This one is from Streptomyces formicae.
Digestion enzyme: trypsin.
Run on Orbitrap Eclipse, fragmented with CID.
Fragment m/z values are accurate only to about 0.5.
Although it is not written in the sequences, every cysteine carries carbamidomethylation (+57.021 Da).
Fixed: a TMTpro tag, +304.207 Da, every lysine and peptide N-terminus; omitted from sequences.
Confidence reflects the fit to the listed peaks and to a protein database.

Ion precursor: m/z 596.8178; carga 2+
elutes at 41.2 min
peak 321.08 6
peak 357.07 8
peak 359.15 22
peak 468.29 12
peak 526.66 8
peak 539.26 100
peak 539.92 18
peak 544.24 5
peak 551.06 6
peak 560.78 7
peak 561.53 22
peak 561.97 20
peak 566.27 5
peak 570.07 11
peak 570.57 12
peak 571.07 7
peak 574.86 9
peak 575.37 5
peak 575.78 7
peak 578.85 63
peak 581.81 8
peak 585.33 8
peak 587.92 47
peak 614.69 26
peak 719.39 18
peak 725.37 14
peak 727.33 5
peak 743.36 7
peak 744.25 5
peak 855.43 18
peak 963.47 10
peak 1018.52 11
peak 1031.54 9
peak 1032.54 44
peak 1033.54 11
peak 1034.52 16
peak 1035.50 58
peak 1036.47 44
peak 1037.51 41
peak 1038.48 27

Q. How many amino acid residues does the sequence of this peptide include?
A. The peptide has 7 residues.

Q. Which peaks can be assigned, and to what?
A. 321.08 = y2-NH3, 468.29 = b1, 539.26 = b2, 587.92 = prec-H2O^2+, 725.37 = y6, 727.33 = b4, 855.43 = b5, 1018.52 = b6

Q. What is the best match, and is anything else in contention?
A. YASTQYR (firm, 99%)

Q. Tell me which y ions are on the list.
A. y6.

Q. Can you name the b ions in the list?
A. b1, b2, b4, b5 and b6.

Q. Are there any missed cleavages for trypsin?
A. Missed sites: 0.